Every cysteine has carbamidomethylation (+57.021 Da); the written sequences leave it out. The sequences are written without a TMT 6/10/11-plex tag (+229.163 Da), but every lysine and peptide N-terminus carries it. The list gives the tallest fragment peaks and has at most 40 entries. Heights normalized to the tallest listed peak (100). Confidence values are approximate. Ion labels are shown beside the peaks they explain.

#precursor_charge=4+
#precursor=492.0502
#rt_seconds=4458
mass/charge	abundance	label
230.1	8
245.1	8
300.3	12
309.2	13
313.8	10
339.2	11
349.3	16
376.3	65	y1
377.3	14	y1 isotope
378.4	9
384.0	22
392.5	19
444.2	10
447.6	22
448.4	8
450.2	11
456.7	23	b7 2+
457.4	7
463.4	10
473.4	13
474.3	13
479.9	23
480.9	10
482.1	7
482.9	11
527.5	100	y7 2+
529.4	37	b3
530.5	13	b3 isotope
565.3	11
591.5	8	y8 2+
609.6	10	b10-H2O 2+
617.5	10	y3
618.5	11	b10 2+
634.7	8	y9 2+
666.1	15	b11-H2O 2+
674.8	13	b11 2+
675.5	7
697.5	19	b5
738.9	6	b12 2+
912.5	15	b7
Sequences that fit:
1. ISVPASQPEPLQLK 99%
Mods: only the fixed ones; Elemental formula: C84[13C]8H155N19[15N]2O25; Precursor mass error: +0.2 ppm; Intensity explained: 56%; Bond coverage: 8 of 13; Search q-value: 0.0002; Protein match: Biotin carboxylase (Synpcc7942_1451, Q31N88); Protein positions: 116-129

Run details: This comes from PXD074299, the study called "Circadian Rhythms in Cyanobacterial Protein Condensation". The biological source of the sample is Synechococcus elongatus PCC 7942 = FACHB-805. Experimental condition: strain: PCC 7942; time: dusk; extract: insoluble pellet fraction. Protease used: trypsin. Acquisition: CID on Orbitrap Fusion Lumos. The fragment scans are low resolution (about ±0.5 m/z).